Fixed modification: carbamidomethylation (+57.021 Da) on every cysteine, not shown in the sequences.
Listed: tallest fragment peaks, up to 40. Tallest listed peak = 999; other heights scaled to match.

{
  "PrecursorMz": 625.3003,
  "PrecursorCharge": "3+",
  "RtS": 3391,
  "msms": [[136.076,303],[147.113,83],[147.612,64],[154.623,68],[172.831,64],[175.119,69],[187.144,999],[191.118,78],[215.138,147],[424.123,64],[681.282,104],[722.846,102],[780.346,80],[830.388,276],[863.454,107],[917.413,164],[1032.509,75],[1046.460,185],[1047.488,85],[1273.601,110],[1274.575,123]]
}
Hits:
#1 TIDTGINIEHVDFEDR, probability 0.90
Chemical formula: C80H124N22O30
Calculated monoisotopic mass: 1872.8854 Da
Precursor mass error: -3.4 ppm
Matched intensity: 64%
Backbone bonds with an ion: 7 of 15
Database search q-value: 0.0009
Taxon: Aspergillus oryzae
Precursor neutral mass: 1872.879 Da
Specificity: one end was not made by the enzyme
Residues the ladder does not order: T1-I2, D3-I6, N7-I8, D12-D15
Ion assignments: a2 (187.144), y14^2 (830.388), y8 (1046.460), y7 (917.413), b2 (215.138), y10 (1273.601), y5 (681.282), y6 (780.346), y1 (175.119)

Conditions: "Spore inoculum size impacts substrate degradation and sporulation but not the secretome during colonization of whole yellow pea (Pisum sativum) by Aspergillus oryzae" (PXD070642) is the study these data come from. Organisms in this study: Lathyrus oleraceus and Aspergillus oryzae RIB40. Experimental condition: material: aqueous extract of colonized pea; time: 7 days; medium: whole yellow pea (solid-state fermentation). Proteins were digested with trypsin. The measurements were made on Orbitrap Exploris 480.